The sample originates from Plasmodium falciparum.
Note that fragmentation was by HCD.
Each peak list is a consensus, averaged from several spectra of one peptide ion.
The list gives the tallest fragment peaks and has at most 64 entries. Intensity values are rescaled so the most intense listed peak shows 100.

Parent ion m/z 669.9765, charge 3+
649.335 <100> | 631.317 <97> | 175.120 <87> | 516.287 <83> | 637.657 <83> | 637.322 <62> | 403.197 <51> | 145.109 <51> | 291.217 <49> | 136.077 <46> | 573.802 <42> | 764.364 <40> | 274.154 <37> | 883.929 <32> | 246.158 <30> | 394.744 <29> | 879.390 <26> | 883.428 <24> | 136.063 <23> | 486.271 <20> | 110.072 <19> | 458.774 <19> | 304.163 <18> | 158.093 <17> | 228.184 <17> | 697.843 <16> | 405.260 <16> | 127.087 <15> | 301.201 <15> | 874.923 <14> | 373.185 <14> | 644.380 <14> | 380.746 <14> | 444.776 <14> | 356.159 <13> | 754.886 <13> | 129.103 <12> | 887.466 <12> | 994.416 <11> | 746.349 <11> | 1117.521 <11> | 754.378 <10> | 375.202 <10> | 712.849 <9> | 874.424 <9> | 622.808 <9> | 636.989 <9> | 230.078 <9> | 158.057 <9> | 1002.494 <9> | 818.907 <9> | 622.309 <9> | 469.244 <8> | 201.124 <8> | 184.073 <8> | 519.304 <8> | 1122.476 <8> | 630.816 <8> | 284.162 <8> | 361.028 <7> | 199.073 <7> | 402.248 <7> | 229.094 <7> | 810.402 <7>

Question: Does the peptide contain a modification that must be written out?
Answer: Yes, as follows: an iTRAQ 4-plex tag on the N-terminus, an iTRAQ 4-plex tag on K4 and phosphorylation on S11.

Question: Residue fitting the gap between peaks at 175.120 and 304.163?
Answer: The step is 129.043; glutamate (E) has residue mass 129.043 and matches it.

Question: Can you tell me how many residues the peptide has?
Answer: Residues: 13.

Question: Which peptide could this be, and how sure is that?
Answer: [iTRAQ4plex]-EEIK[iTRAQ4plex]QDDDYIS[Phospho]ER, probability 0.99

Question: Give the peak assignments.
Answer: [(175.120, "y1"), (304.163, "y2"), (274.154, "b1"), (403.197, "b2"), (516.287, "b3"), (394.744, "b4^2"), (458.774, "b5^2"), (573.802, "b7^2"), (631.317, "b8^2"), (712.849, "b9^2"), (158.093, "y1-17"), (373.185, "y3-98"), (486.271, "y4-98"), (649.335, "y5-98"), (764.364, "y6-98"), (879.390, "y7-98"), (994.416, "y8-98"), (1122.476, "y9-98"), (697.843, "y10-98^2"), (754.378, "y11-98^2"), (818.907, "y12-98^2"), (622.309, "b8-18^2"), (622.808, "b8-17^2"), (246.158, "a1"), (375.202, "a2"), (637.322, "precursor-98^3"), (136.077, "imm(Y)"), (145.109, "tag ion"), (637.657, "precursor-98^3 M+1"), (754.886, "y11-98^2 M+1")]

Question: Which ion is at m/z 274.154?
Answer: m/z 274.154 is b1: the first residue (E), charge 1+.